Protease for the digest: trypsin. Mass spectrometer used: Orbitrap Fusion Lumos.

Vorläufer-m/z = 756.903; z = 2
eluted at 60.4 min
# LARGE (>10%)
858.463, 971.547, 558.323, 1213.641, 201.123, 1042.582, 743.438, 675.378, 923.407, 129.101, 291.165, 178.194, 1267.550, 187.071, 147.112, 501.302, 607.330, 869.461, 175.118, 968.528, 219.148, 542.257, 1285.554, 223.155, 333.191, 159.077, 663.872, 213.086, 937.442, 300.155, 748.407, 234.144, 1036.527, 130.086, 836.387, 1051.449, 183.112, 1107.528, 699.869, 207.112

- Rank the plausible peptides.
  DALGNAIDGKGPIGSK (prob. 99%)

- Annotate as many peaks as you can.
  129.101: y1-H2O; 130.086: y1-NH3; 147.112: y1; 159.077: a2; 187.071: b2; 234.144: y2; 291.165: y3; 300.155: b3; 501.302: y5; 542.257: b6; 558.323: y6; 607.330: y13++; 663.872: y14++; 743.438: y8; 858.463: y9; 971.547: y10; 1042.582: y11; 1213.641: y13